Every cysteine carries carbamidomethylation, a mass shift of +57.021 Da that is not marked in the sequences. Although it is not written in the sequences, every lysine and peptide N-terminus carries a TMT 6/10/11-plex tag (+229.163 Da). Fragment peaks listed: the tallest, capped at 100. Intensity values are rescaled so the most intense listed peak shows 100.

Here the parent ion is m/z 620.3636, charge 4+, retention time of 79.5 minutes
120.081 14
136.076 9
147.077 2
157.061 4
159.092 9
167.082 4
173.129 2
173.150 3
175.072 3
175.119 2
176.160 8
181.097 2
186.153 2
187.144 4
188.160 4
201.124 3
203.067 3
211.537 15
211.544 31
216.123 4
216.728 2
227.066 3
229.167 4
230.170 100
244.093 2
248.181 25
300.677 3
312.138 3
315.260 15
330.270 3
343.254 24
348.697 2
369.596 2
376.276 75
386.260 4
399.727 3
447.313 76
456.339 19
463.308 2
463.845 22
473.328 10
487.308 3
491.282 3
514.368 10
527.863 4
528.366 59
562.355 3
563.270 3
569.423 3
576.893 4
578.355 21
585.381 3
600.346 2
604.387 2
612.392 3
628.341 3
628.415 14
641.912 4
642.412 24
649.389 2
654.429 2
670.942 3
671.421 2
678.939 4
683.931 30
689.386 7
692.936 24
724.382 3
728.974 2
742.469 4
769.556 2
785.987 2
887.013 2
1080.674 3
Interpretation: LLLKEPMTVSSDQMAK
Posterior probability: 99%
Other contenders: none
Modifications: only the fixed ones | Chemical formula: C101[13C]12H195N22[15N]3O31S2 | Error: +1.9 ppm | Share of listed intensity explained: 67% | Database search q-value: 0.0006 | Protein: Carbonic anhydrase 3 (Ca3, P16015) | Residues: 209-224 | Protein's organism: Mus musculus | Observed mass: 2477.425 Da
Assigned peaks: 230.170 is whole tag; 447.313 is y2; 376.276 is y1; 528.366 is b5²⁺; 683.931 is b8-H2O²⁺; 692.936 is b8²⁺; 642.412 is b7²⁺; 343.254 is b1; 463.845 is b4²⁺; 578.355 is y3; 456.339 is b2; 315.260 is a1; 689.386 is y4-NH3; 157.061 is int(SS-H2O); 576.893 is b6²⁺; 742.469 is b9²⁺; 487.308 is int(KE); 201.124 is int(TV); 569.423 is b3; 203.067 is int(SD); 175.072 is int(SS); 244.093 is int(DQ); 785.987 is b10²⁺; 887.013 is b12²⁺; 147.077 is int(SS-CO); 173.129 is int(TV-CO)

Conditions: organism=Mus musculus. Digest: trypsin. These spectra were measured on Q Exactive HF.